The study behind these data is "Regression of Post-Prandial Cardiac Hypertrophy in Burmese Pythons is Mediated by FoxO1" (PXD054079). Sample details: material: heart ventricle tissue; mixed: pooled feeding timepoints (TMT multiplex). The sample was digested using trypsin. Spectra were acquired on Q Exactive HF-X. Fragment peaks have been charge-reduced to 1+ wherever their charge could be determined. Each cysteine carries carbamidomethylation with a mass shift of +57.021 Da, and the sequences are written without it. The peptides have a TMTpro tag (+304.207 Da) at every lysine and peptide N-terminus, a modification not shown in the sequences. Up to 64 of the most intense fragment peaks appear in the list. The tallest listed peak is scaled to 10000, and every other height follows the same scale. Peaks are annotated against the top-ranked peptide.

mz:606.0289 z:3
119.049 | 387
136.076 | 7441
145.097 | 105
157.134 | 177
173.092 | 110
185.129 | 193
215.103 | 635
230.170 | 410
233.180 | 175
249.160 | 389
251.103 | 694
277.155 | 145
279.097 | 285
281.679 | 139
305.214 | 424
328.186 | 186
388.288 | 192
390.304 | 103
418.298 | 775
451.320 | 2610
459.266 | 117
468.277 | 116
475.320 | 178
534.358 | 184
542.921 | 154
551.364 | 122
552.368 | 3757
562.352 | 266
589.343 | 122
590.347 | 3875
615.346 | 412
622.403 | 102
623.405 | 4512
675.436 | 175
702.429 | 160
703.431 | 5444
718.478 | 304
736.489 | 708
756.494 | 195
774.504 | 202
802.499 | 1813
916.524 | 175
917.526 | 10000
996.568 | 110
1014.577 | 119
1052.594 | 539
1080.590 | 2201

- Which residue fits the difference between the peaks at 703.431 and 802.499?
  That is a gap of 99.068, so it matches valine (V) (residue mass 99.068).

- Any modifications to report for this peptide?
  None.

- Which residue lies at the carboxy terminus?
  Lysine, written K.

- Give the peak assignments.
  136.076 imm. Y, 145.097 internal AT-CO, 157.134 internal IA-CO, 173.092 internal AT, 185.129 internal IA, 215.103 internal VD, 249.160 internal YI-CO, 251.103 internal DY-CO, 277.155 internal YI, 279.097 internal DY, 305.214 intact tag, 328.186 internal DLV, 390.304 a1, 418.298 b1, 451.320 y1, 475.320 b2, 534.358 y2-H2O, 552.368 y2, 562.352 a3, 590.347 b3, 623.405 y3, 675.436 a4, 703.431 b4, 718.478 y4-H2O, 736.489 y4, 774.504 a5, 802.499 b5, 917.526 b6, 996.568 y6-H2O, 1014.577 y6, 1052.594 a7, 1080.590 b7

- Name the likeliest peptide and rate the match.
  LGDLVDYIATK
Assignment confidence: 99%

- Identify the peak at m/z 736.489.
  m/z 736.489 = y4; the last 4 residues (IATK), charge 1+.

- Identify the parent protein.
  Glutamine--tRNA ligase (QARS, A0A9F2WF58), residues 78 to 88.

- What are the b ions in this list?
  b1, b2, b3, b4, b5, b6 and b7.